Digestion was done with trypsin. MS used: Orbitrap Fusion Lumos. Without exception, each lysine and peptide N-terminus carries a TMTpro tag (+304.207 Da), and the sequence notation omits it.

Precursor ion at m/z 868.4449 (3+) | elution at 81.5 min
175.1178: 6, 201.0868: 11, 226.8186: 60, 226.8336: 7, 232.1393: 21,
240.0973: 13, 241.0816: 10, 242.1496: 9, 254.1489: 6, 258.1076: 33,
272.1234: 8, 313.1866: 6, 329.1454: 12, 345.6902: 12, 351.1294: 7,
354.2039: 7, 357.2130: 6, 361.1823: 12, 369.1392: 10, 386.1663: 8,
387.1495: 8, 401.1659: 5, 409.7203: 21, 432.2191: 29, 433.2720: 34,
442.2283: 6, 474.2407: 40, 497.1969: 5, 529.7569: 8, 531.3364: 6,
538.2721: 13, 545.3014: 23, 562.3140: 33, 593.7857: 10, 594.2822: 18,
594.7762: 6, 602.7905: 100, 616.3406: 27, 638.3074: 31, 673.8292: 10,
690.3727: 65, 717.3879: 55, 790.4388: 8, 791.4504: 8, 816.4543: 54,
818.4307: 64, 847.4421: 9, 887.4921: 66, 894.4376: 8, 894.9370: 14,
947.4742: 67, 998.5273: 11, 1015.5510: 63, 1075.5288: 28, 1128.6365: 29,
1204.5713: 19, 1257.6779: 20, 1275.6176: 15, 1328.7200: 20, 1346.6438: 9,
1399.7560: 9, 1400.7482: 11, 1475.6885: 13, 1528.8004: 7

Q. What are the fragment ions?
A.
175.1178  y1 +R
232.1393  y2 +G
361.1823  y3 +E
432.2191  y4 +A
545.3014  y5 +I
616.3406  y6 +A
717.3879  y7 +T
816.4543  y8 +V
887.4921  y9 +A
1015.5510  y10 +Q
1128.6365  y11 +L
1257.6779  y12 +E
1328.7200  y13 +A
1399.7560  y14 +A
1528.8004  y15 +E
433.2720  b1 +Q
562.3140  b2 +E
690.3727  b3 +Q
818.4307  b4 +Q
947.4742  b5 +E
1075.5288  b6 +Q
1204.5713  b7 +E
1275.6176  b8 +A
1346.6438  b9 +A
1475.6885  b10 +E
998.5273  y10-NH3
790.4388  a4
201.0868  EA internal
240.0973  EQ-H2O internal
242.1496  LQ internal
258.1076  EQ internal
272.1234  EAA internal
313.1866  LQA internal
329.1454  QEA internal
357.2130  TAIA internal
369.1392  EQE-H2O internal
386.1663  EQQ internal
387.1495  EQE internal
401.1659  EAAE internal
442.2283  AELQ internal
1400.7482  y14 M+1

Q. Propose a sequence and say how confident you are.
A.
1. QEQQEQEAAELQAVTAIAEGR [99%]

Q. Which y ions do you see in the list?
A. y1, y2, y3, y4, y5, y6, y7, y8, y9, y10, y11, y12, y13, y14 and y15.